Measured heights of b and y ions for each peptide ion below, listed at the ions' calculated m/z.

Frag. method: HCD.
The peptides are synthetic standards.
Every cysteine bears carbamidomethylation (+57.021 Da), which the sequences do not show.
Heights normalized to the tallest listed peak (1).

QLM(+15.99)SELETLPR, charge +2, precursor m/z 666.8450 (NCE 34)
> (175.119 0.16) = y1
> (242.150 0.12) = b2
> (272.172 0.49) = y2
> (385.256 0.16) = y3
> (389.185 0.06) = b3
> (486.303 0.44) = y4
> (615.346 0.53) = y5
> (728.430 0.71) = y6
> (847.387 0.01) = b7
> (857.473 0.35) = y7
> (944.505 1.00) = y8
> (1091.540 0.29) = y9

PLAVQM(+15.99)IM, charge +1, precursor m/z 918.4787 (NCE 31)
> (211.144 0.30) = b2
> (263.142 0.17) = y2
> (282.181 1.00) = b3
> (381.250 0.52) = b4
> (410.178 0.21) = y3
> (509.308 0.44) = b5
> (538.236 0.16) = y4
> (637.305 0.06) = y5
> (656.344 0.50) = b6
> (769.428 0.28) = b7

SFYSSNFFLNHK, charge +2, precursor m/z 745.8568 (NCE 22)
> (147.113 0.05) = y1
> (235.108 0.32) = b2
> (284.172 0.09) = y2
> (398.171 0.14) = b3
> (398.215 0.14) = y3
> (485.203 0.09) = b4
> (511.299 0.09) = y4
> (547.275 0.18) = y9²⁺
> (628.807 1.00) = y10²⁺
> (658.367 0.18) = y5
> (702.341 0.09) = y11²⁺
> (805.436 0.14) = y6
> (833.346 0.05) = b7
> (919.478 0.14) = y7
> (1006.510 0.23) = y8
> (1093.542 0.45) = y9
> (1256.606 0.32) = y10

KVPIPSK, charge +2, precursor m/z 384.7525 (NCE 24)
> (147.113 0.03) = y1
> (228.171 0.16) = b2
> (234.145 0.02) = y2
> (271.171 0.08) = y5²⁺
> (331.198 0.72) = y3
> (438.307 0.02) = b4
> (444.282 0.02) = y4
> (541.334 1.00) = y5
> (622.392 0.02) = b6
> (640.403 0.12) = y6

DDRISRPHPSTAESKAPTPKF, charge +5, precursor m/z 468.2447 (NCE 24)
> (166.086 0.14) = y1
> (294.181 0.02) = y2
> (295.171 0.33) = y5²⁺
> (326.502 0.04) = b8³⁺
> (330.689 0.10) = y6²⁺
> (387.863 0.08) = b10³⁺
> (391.234 0.18) = y3
> (445.225 0.04) = b12³⁺
> (454.242 0.49) = y13³⁺
> (488.239 0.10) = b13³⁺
> (489.249 1.00) = b8²⁺
> (492.282 0.06) = y4
> (517.250 0.08) = b14³⁺
> (538.293 0.04) = y10²⁺
> (559.948 0.06) = b15³⁺
> (583.627 0.12) = b16³⁺
> (588.817 0.08) = y11²⁺
> (589.334 0.27) = y5
> (631.815 0.06) = b11²⁺
> (632.333 0.06) = y12²⁺
> (649.661 0.08) = b18³⁺
> (660.372 0.06) = y6
> (667.334 0.12) = b12²⁺
> (731.855 0.14) = b13²⁺
> (775.371 0.10) = b14²⁺

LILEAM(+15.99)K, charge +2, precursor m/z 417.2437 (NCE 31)
> (147.113 0.05) = y1
> (227.175 0.30) = b2
> (294.148 0.16) = y2
> (304.160 0.03) = y5²⁺
> (365.185 0.35) = y3
> (494.228 0.19) = y4
> (607.312 1.00) = y5
> (720.396 0.15) = y6

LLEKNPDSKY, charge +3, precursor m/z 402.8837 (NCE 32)
> (182.081 0.40) = y1
> (227.175 0.19) = b2
> (305.148 0.20) = y5²⁺
> (310.176 0.28) = y2
> (397.208 0.50) = y3
> (426.217 0.13) = y7²⁺
> (490.738 0.10) = y8²⁺
> (512.235 0.24) = y4
> (547.280 0.09) = y9²⁺
> (598.356 0.08) = b5
> (609.288 1.00) = y5
> (723.331 0.33) = y6
> (851.426 0.22) = y7
> (980.468 0.06) = y8

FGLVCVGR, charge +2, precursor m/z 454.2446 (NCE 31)
> (175.119 0.10) = y1
> (205.097 0.37) = b2
> (232.140 0.10) = y2
> (246.123 0.02) = y4²⁺
> (295.658 0.05) = y5²⁺
> (318.181 0.25) = b3
> (331.209 0.14) = y3
> (417.250 0.01) = b4
> (491.239 1.00) = y4
> (590.308 0.91) = y5
> (703.392 0.30) = y6
> (760.413 0.68) = y7

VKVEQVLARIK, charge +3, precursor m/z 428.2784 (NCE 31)
> (147.113 0.18) = y1
> (228.171 0.16) = b2
> (260.197 0.04) = y2
> (292.674 0.08) = b5²⁺
> (300.713 0.17) = y5²⁺
> (327.239 0.06) = b3
> (342.208 0.02) = b6²⁺
> (350.247 0.04) = y6²⁺
> (414.277 0.10) = y7²⁺
> (416.298 0.09) = y3
> (478.798 0.14) = y8²⁺
> (487.335 0.90) = y4
> (512.319 0.04) = b9²⁺
> (528.332 0.65) = y9²⁺
> (584.340 0.27) = b5
> (592.380 0.62) = y10²⁺
> (600.419 1.00) = y5
> (683.409 0.17) = b6
> (699.488 0.23) = y6
> (827.546 0.15) = y7
> (956.589 0.08) = y8
> (1055.657 0.03) = y9

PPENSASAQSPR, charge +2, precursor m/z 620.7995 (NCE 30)
> (175.119 0.02) = y1
> (195.113 0.03) = b2
> (272.172 0.06) = y2
> (324.155 0.07) = b3
> (359.204 0.07) = y3
> (438.198 0.05) = b4
> (487.262 0.04) = y4
> (525.230 0.04) = b5
> (558.299 0.07) = y5
> (572.273 1.00) = y11²⁺
> (596.267 0.02) = b6
> (645.331 0.22) = y6
> (683.299 0.01) = b7
> (716.369 0.15) = y7
> (803.401 0.15) = y8
> (882.395 0.04) = b9
> (917.444 0.30) = y9
> (969.427 0.04) = b10
> (1046.486 0.19) = y10
> (1143.539 0.27) = y11

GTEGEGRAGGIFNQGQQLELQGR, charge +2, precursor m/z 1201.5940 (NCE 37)
> (159.076 0.07) = b2
> (175.119 0.47) = y1
> (232.140 0.36) = y2
> (288.119 0.05) = b3
> (360.199 0.36) = y3
> (473.283 1.00) = y4
> (602.326 0.36) = y5
> (687.306 0.41) = b7
> (715.410 0.23) = y6
> (758.343 0.08) = b8
> (780.363 0.07) = b16²⁺
> (815.364 0.12) = b9
> (843.468 0.23) = y7
> (844.393 0.05) = b17²⁺
> (872.386 0.12) = b10
> (936.495 0.07) = y17²⁺
> (965.006 0.99) = y18²⁺
> (971.527 0.08) = y8
> (985.470 0.22) = b11
> (1028.548 0.51) = y9
> (1029.527 0.30) = y19²⁺
> (1058.038 0.74) = y20²⁺
> (1122.559 0.07) = y21²⁺
> (1132.538 0.21) = b12
> (1156.607 0.25) = y10
> (1246.581 0.19) = b13
> (1270.650 0.26) = y11
> (1374.640 0.18) = b14
> (1417.718 0.38) = y12
> (1431.661 0.08) = b15
> (1530.802 0.07) = y13
> (1559.720 0.15) = b16
> (1587.824 0.10) = y14
> (1644.845 0.29) = y15
> (1687.778 0.05) = b17
> (1715.882 0.30) = y16
> (1800.862 0.05) = b18
> (1929.905 0.15) = b19

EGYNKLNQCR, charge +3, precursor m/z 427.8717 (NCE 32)
> (168.078 0.02) = y2²⁺
> (175.119 0.86) = y1
> (187.071 0.03) = b2
> (289.129 0.31) = y4²⁺
> (335.150 0.35) = y2
> (353.182 0.06) = b6²⁺
> (409.719 0.30) = y6²⁺
> (463.208 0.48) = y3
> (466.740 0.51) = y7²⁺
> (548.272 0.06) = y8²⁺
> (576.783 0.07) = y9²⁺
> (577.251 1.00) = y4
> (690.335 0.61) = y5
> (818.430 0.08) = y6